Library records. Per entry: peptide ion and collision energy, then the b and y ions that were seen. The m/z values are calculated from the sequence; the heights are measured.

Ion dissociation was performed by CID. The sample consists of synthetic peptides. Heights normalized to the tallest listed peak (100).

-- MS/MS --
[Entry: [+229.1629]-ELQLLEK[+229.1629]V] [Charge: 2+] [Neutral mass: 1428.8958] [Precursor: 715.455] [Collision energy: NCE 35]
#mass/charge	Relative	annotation
359.213	37	b1
472.297	27	b2
475.344	49	y2
600.355	73	b3
604.387	32	y3
656.916	100	b7 2+
717.471	1	y4
826.524	30	b5
830.555	36	y5
955.566	38	b6
958.613	24	y6
1071.698	31	y7

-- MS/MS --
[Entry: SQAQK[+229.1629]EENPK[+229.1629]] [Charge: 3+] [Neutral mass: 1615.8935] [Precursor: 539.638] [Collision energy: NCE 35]
#mass/charge	Relative	annotation
216.098	11	b2
237.168	6	y2 2+
287.135	5	b3
294.189	4	y3 2+
358.711	3	y4 2+
376.276	11	y1
386.729	7	b5 2+
415.194	4	b4
423.232	2	y5 2+
451.251	17	b6 2+
473.328	100	y2
515.772	32	b7 2+
572.793	41	b8 2+
587.371	48	y3
601.861	25	y6 2+
621.320	2	b9 2+
665.890	19	y7 2+
701.409	44	y8 2+
716.414	16	y4
772.451	3	b5
845.457	9	y5
901.494	2	b6
1030.537	2	b7

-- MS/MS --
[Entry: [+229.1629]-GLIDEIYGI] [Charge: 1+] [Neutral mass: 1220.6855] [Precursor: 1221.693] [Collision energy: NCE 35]
#mass/charge	Relative	annotation
400.276	7	b2
513.360	12	b3
628.387	74	b4
757.429	90	b5
870.513	100	b6
1033.577	90	b7
1090.598	42	b8

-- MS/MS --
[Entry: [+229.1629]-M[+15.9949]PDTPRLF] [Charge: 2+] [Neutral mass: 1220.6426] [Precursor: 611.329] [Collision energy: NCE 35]
#mass/charge	Relative	annotation
377.206	11	b1
423.229	1	y7 2+
472.247	12	b6 2+
528.789	11	b7 2+
532.324	6	y4
589.285	73	b3
633.372	100	y5
690.333	4	b4
845.452	22	y7

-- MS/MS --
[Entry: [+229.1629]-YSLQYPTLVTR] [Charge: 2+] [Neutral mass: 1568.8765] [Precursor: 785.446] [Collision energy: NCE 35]
#mass/charge	Relative	annotation
276.167	6	y2
343.713	4	y6 2+
375.235	7	y3
393.234	38	b1
480.266	43	b2
488.319	6	y4
489.274	2	y8 2+
545.816	12	y9 2+
589.367	7	y5
593.350	36	b3
686.420	68	y6
721.408	100	b4
849.483	65	y7
884.472	86	b5
977.541	49	y8
981.524	2	b6
1082.572	12	b7
1090.625	36	y9
1177.658	90	y10
1195.656	20	b8
1294.724	17	b9
1395.772	16	b10

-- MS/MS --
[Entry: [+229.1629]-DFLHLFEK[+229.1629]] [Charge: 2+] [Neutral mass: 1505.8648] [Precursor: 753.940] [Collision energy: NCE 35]
#mass/charge	Relative	annotation
345.197	32	b1
376.276	42	y1
451.768	3	y5 2+
492.266	44	b2
505.318	35	y2
566.305	1	b7 2+
581.845	7	y7 2+
605.350	77	b3
652.387	100	y3
742.409	64	b4
765.471	65	y4
855.493	57	b5
902.530	99	y5
1002.561	26	b6
1015.614	28	y6
1131.604	35	b7
1162.682	36	y7

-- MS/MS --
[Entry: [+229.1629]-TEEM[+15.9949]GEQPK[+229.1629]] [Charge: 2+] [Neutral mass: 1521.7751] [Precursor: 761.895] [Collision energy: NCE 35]
#mass/charge	Relative	annotation
376.276	1	y1
460.260	2	b2
473.328	7	y2
589.303	4	b3
601.387	1	y3
730.430	100	y4
787.451	2	y5
922.403	2	b6
934.487	1	y6
1050.461	3	b7
1063.529	1	y7

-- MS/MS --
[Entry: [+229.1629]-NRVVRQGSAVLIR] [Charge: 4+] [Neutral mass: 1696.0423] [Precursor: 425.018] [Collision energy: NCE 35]
#mass/charge	Relative	annotation
175.119	29	y1
201.147	2	y3 2+
250.681	19	y4 2+
285.522	10	b5 3+
286.200	3	y5 2+
288.203	23	y2
300.195	2	b3 2+
328.208	5	b6 3+
344.213	3	b1
347.216	7	b7 3+
349.729	13	b4 2+
358.227	3	y7 2+
366.896	9	y10 3+
376.226	13	b8 3+
399.905	17	b9 3+
401.287	70	y3
427.780	6	b5 2+
432.928	45	b10 3+
451.953	3	y12 3+
470.623	100	b11 3+
491.809	4	b6 2+
500.314	35	b2
508.317	14	b12 3+
520.320	2	b7 2+
549.841	16	y10 2+
563.836	4	b8 2+
571.393	19	y5
599.383	60	b3
648.889	55	b10 2+
658.425	4	y6
698.451	2	b4
705.431	77	b11 2+
715.446	5	y7
843.505	3	y8

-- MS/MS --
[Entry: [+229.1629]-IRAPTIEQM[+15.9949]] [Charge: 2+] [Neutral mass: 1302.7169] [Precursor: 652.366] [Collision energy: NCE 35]
#mass/charge	Relative	annotation
505.813	88	b7 2+
570.393	100	b3
881.577	25	b6
1010.620	38	b7

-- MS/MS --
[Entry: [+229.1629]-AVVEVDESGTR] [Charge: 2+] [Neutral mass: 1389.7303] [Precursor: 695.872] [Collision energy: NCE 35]
#mass/charge	Relative	annotation
301.207	22	b1
333.188	1	y3
400.276	27	b2
420.220	40	y4
499.344	18	b3
549.263	100	y5
628.387	35	b4
664.290	6	y6
727.455	16	b5
763.358	20	y7
842.482	100	b6
892.401	16	y8
971.525	33	b7
991.469	28	y9
1058.557	6	b8
1090.537	20	y10
1115.578	3	b9
1216.626	5	b10